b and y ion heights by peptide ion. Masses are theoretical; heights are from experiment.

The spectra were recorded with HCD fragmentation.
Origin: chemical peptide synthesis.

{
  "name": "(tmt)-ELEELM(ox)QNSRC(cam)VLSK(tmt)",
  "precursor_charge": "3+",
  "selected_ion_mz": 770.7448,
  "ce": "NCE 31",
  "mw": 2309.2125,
  "msms": [[359.213, 714, "b1"], [376.276, 476, "y1"], [418.249, 24, "y5++"], [463.308, 547, "y2"], [472.297, 262, "b2"], [496.300, 143, "y6++"], [539.816, 166, "y7++"], [576.392, 619, "y3"], [596.837, 71, "y8++"], [601.339, 452, "b3"], [660.866, 214, "y9++"], [675.460, 285, "y4"], [730.382, 999, "b4"], [790.926, 404, "y11++"], [818.387, 48, "b11++"], [835.491, 500, "y5"], [843.466, 500, "b5"], [855.447, 309, "y12++"], [867.921, 119, "b12++"], [919.969, 262, "y13++"], [924.463, 190, "b13++"], [967.979, 166, "b14++"], [976.511, 500, "y14++"], [990.502, 214, "b6"], [1118.560, 71, "b7"]]
}

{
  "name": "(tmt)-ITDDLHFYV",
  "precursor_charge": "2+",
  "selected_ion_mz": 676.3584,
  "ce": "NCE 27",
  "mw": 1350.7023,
  "msms": [[281.150, 30, "y2"], [283.142, 50, "y4++"], [343.254, 10, "b1"], [428.218, 40, "y3"], [462.753, 999, "b6++"], [536.287, 739, "b7++"], [559.329, 30, "b3"], [565.277, 40, "y4"], [617.819, 360, "b8++"], [674.356, 220, "b4"], [678.361, 60, "y5"], [787.440, 250, "b5"], [924.499, 100, "b6"], [1071.567, 10, "b7"]]
}

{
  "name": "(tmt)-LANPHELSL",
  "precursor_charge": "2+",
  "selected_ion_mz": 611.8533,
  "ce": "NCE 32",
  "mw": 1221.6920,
  "msms": [[110.071, 30, "immonium H"], [219.134, 40, "y2"], [343.254, 20, "b1"], [381.727, 320, "b5++"], [414.291, 30, "b2"], [446.248, 999, "b6++"], [502.790, 250, "b7++"], [528.334, 270, "b3"], [546.306, 130, "b8++"], [625.387, 50, "b4"], [695.372, 20, "y6"], [762.446, 50, "b5"], [891.489, 20, "b6"]]
}

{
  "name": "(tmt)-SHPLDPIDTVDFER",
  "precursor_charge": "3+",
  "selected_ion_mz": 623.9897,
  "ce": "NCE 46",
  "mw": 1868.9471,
  "msms": [[175.119, 290, "y1"], [226.119, 20, "y3++"], [227.634, 70, "b2++"], [276.161, 30, "b3++"], [304.162, 30, "y2"], [317.202, 490, "b1"], [332.703, 10, "b4++"], [390.216, 110, "b5++"], [441.204, 10, "y7++"], [451.230, 290, "y3"], [454.261, 999, "b2"], [551.314, 20, "b3"], [566.257, 50, "y4"], [664.398, 20, "b4"], [665.325, 20, "y5"], [766.373, 120, "y6"], [779.425, 60, "b5"], [881.400, 80, "y7"], [994.484, 20, "y8"], [1091.537, 40, "y9"]]
}

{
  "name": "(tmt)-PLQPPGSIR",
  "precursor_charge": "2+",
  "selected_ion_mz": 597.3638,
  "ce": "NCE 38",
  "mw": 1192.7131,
  "msms": [[175.119, 500, "y1"], [288.203, 60, "y2"], [327.223, 20, "b1"], [375.235, 20, "y3"], [432.257, 30, "y4"], [440.307, 400, "b2"], [529.309, 80, "y5"], [568.366, 999, "b3"], [626.362, 679, "y6"], [665.418, 20, "b4"], [754.421, 120, "y7"], [819.493, 30, "b6"], [867.505, 90, "y8"], [906.525, 100, "b7"]]
}

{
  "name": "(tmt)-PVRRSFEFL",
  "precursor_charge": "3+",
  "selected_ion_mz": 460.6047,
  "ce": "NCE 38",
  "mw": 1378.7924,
  "msms": [[132.102, 999, "y1"], [279.170, 407, "y2"], [291.700, 74, "b3++"], [369.750, 111, "b4++"], [426.291, 111, "b2"], [486.801, 222, "b6++"], [551.322, 999, "b7++"], [582.393, 37, "b3"], [624.856, 148, "b8++"], [798.414, 74, "y6"]]
}